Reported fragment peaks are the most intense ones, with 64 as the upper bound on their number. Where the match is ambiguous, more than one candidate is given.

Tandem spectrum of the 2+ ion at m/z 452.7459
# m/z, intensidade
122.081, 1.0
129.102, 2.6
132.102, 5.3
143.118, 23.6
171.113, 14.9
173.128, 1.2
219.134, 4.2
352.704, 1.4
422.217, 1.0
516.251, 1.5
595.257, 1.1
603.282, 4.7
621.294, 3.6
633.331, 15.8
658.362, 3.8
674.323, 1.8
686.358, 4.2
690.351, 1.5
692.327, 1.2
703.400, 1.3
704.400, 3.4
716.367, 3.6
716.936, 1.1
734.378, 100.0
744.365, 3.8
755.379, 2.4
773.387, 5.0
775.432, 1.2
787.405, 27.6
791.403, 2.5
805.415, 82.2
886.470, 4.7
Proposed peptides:
1. VATNRGSSL - confident, 99%
Calculated mass: 903.4774 Da
Bonds covered: 5 of 8
Protein: Structural maintenance of chromosomes protein 6 (SMC6, Q96SB8)
Protein positions: 98-106
Observed mass: 903.477 Da
Order taken from the database: N4-S7
Annotated peaks:
y7	734.378
y8	805.415
y8-H2O	787.405
a2	143.118
y6	633.331
b2	171.113
y1	132.102
b8	773.387
y2	219.134
b7	686.358
a7	658.362
y7-H2O	716.367
b8-H2O	755.379

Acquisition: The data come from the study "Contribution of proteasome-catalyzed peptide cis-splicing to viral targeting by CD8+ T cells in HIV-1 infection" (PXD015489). Taxon: Homo sapiens. Conditions of this sample: strain: CD4.221 HLA-C*03:03 transfectant; material: B cell line cells; treatment: HIV-1 NL4-3 infection; extract: HLA class I-bound peptides (W6/32 immunoprecipitation). Note that the peptides were measured with no protease digestion. Instrument | Orbitrap Fusion Lumos.